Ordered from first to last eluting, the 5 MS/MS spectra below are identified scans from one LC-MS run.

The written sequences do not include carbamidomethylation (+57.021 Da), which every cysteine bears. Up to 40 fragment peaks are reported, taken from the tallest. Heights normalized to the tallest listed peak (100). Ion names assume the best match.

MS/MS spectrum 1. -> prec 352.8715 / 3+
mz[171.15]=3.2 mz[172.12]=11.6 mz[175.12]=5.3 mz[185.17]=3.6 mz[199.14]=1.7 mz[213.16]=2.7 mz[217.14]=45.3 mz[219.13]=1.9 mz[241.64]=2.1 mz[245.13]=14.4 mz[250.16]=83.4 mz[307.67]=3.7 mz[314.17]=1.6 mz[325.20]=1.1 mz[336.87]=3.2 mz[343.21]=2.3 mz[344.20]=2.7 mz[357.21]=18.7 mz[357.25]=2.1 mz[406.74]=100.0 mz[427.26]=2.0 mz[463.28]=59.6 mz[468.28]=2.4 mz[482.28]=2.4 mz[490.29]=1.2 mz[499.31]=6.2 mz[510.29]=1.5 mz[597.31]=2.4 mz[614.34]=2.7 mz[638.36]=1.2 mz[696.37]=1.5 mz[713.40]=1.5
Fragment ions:
175.12,y(1) +R
499.31,y(4) +PAR
250.16,y(4)²⁺
614.34,y(5) +D
307.67,y(5)²⁺
357.21,y(6)²⁺ +V
406.74,y(7)²⁺ +V
463.28,y(8)²⁺ +L
245.13,b(2) +ML
344.20,b(3) +V
482.28,y(4)-NH3
241.64,y(4)-NH3²⁺
597.31,y(5)-NH3
696.37,y(6)-NH3
217.14,a(2)
171.15,internal VV-CO
185.17,internal LV-CO
199.14,internal VV
213.16,internal LV
314.17,internal VVD
325.20,internal PAR
427.26,internal LVVD
Proposed peptide: MLVVDPARR
Posterior probability: 0.99

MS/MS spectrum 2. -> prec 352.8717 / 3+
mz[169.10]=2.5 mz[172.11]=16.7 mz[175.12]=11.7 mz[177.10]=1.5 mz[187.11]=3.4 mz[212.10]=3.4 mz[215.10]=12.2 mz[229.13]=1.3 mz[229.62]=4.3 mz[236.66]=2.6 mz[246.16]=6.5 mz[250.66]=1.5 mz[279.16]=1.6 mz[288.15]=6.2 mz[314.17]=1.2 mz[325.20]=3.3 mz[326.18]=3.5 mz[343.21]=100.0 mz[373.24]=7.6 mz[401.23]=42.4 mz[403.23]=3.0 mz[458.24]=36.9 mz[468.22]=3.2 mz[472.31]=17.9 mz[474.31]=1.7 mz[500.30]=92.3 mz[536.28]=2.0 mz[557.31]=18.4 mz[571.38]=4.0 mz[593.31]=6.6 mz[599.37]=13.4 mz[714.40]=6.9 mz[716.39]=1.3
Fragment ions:
175.12,y(1) +R
246.16,y(2) +A
343.21,y(3) +P
172.11,y(3)²⁺
458.24,y(4) +D
229.62,y(4)²⁺
557.31,y(5) +V
279.16,y(5)²⁺
288.15,b(2) +RM
401.23,b(3) +L
500.30,b(4) +V
250.66,b(4)²⁺
599.37,b(5) +V
714.40,b(6) +D
229.13,y(2)-NH3
325.20,y(3)-H2O
326.18,y(3)-NH3
373.24,a(3)
472.31,a(4)
571.38,a(5)
169.10,internal PA
187.11,internal VD-CO
215.10,internal VD
314.17,internal VVD
Proposed peptide: RMLVVDPAR
Posterior probability: 0.99

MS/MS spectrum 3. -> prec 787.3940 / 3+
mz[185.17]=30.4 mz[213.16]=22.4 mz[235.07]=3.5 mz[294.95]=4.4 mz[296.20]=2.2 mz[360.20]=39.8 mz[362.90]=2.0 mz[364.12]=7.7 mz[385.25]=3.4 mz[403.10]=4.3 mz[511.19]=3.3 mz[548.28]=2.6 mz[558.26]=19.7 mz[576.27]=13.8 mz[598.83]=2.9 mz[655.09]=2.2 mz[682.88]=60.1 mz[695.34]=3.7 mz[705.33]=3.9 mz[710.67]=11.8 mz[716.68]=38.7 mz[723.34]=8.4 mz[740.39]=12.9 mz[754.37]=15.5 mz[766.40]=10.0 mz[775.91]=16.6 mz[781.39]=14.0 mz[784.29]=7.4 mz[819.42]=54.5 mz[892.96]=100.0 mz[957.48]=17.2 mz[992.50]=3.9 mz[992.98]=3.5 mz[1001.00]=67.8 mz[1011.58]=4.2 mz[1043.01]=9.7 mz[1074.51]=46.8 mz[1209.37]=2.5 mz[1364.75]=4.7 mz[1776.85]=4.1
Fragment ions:
385.25,y(3) +PLR
1011.58,y(9)
598.83,y(11)²⁺ +GQ
1364.75,y(13) +PA
682.88,y(13)²⁺
740.39,y(14)²⁺ +D
775.91,y(15)²⁺ +A
819.42,y(16)²⁺ +S
892.96,y(17)²⁺ +F
957.48,y(18)²⁺ +E
1001.00,y(19)²⁺ +S
1074.51,y(20)²⁺ +M(ox)
716.68,y(20)³⁺
754.37,y(21)³⁺ +I
213.16,b(2) +VI
360.20,b(3) +M(ox)
576.27,b(5) +SE
723.34,b(6) +F
296.20,b(3)-CH4SO
558.26,b(5)-H2O
705.33,b(6)-H2O
185.17,a(2)
548.28,a(5)
695.34,a(6)
781.39,prec-H2O³⁺
235.07,internal M(ox)S
364.12,internal M(ox)SE
511.19,internal M(ox)SEF
Proposed peptide: VIM(ox)SEFSADPAGQGQGQQKPLR
Posterior probability: 0.99

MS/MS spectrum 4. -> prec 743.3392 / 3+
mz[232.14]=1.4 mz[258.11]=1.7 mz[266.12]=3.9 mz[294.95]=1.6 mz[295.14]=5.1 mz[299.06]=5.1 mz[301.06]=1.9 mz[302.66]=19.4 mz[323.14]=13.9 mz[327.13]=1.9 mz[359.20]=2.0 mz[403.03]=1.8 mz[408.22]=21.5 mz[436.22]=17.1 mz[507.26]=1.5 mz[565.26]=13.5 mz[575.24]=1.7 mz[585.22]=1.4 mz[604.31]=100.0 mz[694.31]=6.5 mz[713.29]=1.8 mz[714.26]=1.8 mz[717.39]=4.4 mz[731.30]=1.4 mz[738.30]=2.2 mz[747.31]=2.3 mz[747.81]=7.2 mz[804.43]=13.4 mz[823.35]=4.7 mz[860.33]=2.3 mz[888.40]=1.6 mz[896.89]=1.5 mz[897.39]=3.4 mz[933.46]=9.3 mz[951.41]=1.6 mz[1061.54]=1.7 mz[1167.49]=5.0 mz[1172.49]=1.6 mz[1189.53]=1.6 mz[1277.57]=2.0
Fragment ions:
232.14,y(2) +GR
507.26,y(5) +SST
604.31,y(6) +P
302.66,y(6)²⁺
717.39,y(7) +L
359.20,y(7)²⁺
804.43,y(8) +S
933.46,y(9) +E
1061.54,y(10) +Q
896.89,y(16)²⁺
266.12,b(3) +(pyro)-QGP
323.14,b(4) +G
436.22,b(5) +L
565.26,b(6) +E
694.31,b(7) +E
823.35,b(8) +E
951.41,b(9) +Q
1167.49,b(11) +DT
888.40,y(16)-NH3²⁺
295.14,a(4)
408.22,a(5)
258.11,internal EQ
Proposed peptide: (pyro)-QGPGLEEEQDTQESLPSSTGR
Posterior probability: 0.99

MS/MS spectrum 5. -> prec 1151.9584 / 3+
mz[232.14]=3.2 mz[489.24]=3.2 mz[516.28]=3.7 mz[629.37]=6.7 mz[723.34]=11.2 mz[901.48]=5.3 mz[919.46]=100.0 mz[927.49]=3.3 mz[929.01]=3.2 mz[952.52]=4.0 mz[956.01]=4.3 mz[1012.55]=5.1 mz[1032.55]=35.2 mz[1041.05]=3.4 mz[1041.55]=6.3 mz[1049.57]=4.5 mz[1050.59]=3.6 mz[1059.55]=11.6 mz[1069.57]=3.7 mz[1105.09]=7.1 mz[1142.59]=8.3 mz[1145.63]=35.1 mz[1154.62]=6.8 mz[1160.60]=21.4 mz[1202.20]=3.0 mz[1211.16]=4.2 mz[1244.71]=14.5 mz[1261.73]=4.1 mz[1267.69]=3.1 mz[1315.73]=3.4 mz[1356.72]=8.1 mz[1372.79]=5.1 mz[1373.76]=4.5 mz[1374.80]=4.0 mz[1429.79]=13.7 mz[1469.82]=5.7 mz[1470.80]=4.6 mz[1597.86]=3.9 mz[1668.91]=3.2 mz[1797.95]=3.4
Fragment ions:
232.14,y(2) +GR
489.24,y(4) +QE
723.34,y(6) +SF
919.46,y(8) +PV
1032.55,y(9) +L
1145.63,y(10) +L
1244.71,y(11) +V
1315.73,y(12) +A
1429.79,y(14) +GG
516.28,b(5)
629.37,b(6) +L
901.48,b(9) +GSQ
1059.55,b(11) +SA
1160.60,b(12) +T
1356.72,b(14) +PV
1469.82,b(15) +L
1597.86,b(16) +Q
1668.91,b(17) +A
1267.69,y(26)-H2O²⁺
1041.55,b(11)-H2O
1142.59,b(12)-H2O
Proposed peptide: LASPFLGSQSATPVLQAQGGLGGAVLLPVSFQEGR isolated at M+1
Posterior probability: 0.90

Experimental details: Sample: Homo sapiens. For digestion, trypsin was used. Fragment ions were generated by HCD.